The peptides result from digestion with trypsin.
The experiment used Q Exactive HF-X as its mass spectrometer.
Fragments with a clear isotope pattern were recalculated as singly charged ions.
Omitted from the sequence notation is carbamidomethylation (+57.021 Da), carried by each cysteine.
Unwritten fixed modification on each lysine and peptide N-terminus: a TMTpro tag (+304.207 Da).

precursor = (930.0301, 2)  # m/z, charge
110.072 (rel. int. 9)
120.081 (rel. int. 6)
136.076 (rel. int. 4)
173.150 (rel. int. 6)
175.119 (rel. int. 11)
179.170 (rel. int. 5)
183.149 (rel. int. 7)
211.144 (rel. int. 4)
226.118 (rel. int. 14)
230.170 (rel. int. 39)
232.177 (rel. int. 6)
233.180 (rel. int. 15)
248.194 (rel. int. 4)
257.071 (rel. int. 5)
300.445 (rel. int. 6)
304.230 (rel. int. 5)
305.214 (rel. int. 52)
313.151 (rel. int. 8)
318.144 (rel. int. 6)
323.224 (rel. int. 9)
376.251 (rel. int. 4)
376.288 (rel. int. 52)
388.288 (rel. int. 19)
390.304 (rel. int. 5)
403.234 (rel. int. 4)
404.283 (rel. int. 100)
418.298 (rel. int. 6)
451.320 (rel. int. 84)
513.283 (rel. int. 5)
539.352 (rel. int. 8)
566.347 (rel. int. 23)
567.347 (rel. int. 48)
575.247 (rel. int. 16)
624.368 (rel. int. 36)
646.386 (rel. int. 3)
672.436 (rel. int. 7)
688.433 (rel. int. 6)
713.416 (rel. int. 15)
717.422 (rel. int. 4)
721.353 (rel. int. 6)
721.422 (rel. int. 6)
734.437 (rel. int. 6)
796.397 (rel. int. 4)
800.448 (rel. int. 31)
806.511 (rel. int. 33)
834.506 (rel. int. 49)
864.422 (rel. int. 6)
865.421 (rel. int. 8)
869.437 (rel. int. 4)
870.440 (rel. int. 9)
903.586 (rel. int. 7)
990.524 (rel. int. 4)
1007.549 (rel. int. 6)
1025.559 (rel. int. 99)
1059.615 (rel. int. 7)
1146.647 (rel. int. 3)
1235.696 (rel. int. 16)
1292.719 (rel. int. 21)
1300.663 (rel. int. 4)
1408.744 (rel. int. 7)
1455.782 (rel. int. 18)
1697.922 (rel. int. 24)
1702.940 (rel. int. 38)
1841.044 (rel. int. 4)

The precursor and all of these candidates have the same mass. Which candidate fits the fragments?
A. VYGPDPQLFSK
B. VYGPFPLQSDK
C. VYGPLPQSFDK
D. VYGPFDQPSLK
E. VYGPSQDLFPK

Answer: C

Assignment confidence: near certain, 99%
Ions assigned: {"imm F": 120.081, "imm Y": 136.076, "int(PL-CO)": 183.149, "int(PL)": 211.144, "int(PQ)": 226.118, "cleaved tag": 305.214, "int(PQS)": 313.151, "int(YGP)": 318.144, "a1": 376.288, "b1": 404.283, "y1": 451.320, "y6++": 513.283, "a2": 539.352, "y2": 566.347, "b2": 567.347, "int(PQSFD)": 575.247, "b3": 624.368, "y3": 713.416, "b4": 721.422, "y4": 800.448, "a5": 806.511, "b5": 834.506, "y6-H2O": 1007.549, "y6": 1025.559, "b7": 1059.615, "b8": 1146.647, "y8": 1235.696, "y9": 1292.719, "b10": 1408.744, "y10": 1455.782}